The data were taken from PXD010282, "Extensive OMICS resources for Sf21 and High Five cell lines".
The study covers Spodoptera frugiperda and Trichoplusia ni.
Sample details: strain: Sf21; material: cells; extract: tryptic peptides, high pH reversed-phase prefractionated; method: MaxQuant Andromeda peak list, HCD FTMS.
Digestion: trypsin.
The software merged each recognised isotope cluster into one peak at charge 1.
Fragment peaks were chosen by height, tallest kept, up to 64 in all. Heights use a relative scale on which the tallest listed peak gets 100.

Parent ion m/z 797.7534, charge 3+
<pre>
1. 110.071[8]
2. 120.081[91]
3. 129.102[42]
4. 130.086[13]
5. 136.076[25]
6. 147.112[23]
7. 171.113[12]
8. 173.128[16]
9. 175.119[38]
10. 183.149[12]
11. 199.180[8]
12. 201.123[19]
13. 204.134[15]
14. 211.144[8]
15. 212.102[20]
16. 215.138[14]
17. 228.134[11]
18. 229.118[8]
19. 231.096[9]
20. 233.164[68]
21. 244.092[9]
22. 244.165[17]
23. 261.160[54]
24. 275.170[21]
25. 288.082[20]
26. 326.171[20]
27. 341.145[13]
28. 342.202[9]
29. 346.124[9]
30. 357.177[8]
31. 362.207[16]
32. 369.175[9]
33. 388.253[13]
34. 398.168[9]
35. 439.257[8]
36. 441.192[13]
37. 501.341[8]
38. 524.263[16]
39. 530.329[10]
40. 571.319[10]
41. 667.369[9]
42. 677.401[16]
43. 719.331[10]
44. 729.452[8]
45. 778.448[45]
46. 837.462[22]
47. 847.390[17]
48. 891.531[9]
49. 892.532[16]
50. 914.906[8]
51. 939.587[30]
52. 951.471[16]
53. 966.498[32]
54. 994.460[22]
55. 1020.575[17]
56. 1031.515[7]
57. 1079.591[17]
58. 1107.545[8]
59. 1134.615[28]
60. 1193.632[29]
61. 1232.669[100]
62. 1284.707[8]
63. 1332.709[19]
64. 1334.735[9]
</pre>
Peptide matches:
  KFEGQEQFLTEDPLDLLLAGK 99%
Explained intensity: 31% | Bonds covered: 11 of 20 | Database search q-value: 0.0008 | Neutral mass: 2390.238 Da | Stretches of unproven order: K1-E6, T10-D12, P13-L14, D15-L16
Fragment assignments: 120.08 is F immonium, 129.10 is y1-H2O, 939.59 is y9, 147.11 is y1, 994.46 is b8, 275.17 is y3, 326.17 is internal-DPL, 847.39 is b7, 362.21 is internal-FLT, 204.13 is y2, 130.09 is y1-NH3, 388.25 is y4, 719.33 is b6, 346.12 is internal-TED, 342.20 is internal-LDL, 1107.55 is b9, 729.45 is y7, 439.26 is internal-PLDL, 1284.71 is y12, 501.34 is y5